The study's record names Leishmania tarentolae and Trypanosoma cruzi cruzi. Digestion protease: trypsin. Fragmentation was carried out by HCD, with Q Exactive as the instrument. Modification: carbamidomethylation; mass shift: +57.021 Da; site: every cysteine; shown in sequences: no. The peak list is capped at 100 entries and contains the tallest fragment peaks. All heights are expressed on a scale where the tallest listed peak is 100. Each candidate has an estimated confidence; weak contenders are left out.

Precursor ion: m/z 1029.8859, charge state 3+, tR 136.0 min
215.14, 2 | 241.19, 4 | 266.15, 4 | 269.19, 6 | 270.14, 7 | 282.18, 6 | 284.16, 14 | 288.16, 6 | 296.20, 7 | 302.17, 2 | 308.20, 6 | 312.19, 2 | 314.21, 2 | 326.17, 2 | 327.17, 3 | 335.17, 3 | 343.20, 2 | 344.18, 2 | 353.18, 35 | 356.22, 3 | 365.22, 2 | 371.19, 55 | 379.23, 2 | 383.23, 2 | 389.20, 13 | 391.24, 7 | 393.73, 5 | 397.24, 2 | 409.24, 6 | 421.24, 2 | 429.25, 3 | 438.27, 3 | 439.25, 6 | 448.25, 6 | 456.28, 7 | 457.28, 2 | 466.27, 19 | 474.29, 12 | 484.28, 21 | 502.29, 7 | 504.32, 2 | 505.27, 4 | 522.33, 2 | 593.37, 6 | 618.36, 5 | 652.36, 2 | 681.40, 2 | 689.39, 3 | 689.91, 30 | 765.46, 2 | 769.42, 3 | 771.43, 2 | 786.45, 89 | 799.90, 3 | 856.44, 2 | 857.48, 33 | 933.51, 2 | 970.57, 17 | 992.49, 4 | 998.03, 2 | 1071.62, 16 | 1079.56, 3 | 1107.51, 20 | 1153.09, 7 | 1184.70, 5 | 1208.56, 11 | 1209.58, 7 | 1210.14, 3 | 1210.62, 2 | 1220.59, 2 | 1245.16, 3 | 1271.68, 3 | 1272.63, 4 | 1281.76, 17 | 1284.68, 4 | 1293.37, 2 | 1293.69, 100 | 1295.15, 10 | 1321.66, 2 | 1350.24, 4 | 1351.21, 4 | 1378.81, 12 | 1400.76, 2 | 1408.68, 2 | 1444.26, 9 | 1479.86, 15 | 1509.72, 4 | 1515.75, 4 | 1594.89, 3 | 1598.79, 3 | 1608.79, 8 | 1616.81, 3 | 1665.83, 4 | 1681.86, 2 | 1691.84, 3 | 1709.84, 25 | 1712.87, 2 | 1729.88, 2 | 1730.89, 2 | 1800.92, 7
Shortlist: {"SISTLPALFYERDDTPPLTLAPALTQTR": "near certain"}
Elemental formula: C139H223N35O44 | Calculated mass: 3086.6288 Da | Precursor error: +2.3 ppm | Bonds covered: 21 of 27 | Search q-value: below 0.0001 | Protein match: Uncharacterized protein (LtaPh_2710600, A0A640KKI3) | Protein's organism: Leishmania tarentolae
Peak identities: 1293.69 is y23++ | 786.45 is y7 | 371.19 is b4-H2O | 857.48 is y8 | 689.91 is y13++ | 1709.84 is b15 | 484.28 is b5-H2O | 1281.76 is y12 | 970.57 is y9 | 1071.62 is y10 | 1479.86 is y14 | 284.16 is IST-H2O internal | 389.20 is b4 | 474.29 is a5 | 1378.81 is y13 | 1444.26 is y26++ | 1608.79 is b14 | 1153.09 is y20++ | 502.29 is b5 | 270.14 is b3-H2O | 282.18 is LPA internal | 288.16 is b3 | 308.20 is PPL internal | 593.37 is PPLTLA internal | 409.24 is TPPL internal | 1184.70 is y11 | 393.73 is y7++ | 618.36 is y5 | 1350.24 is y24++ | 505.27 is y4 | 1284.68 is y23-H2O++ | 1691.84 is b15-H2O | 689.39 is y6 | 769.42 is y7-NH3 | 1079.56 is y19++ | 1594.89 is y15 | 1245.16 is y22++ | 429.25 is y8++ | 1681.86 is a15 | 215.14 is TL internal | 933.51 is y17++ | 343.20 is LTQ internal | 998.03 is y18++ | 522.33 is PPLTL internal | 302.17 is IST internal | 652.36 is b7-H2O | 383.23 is TLPA internal | 312.19 is TLP internal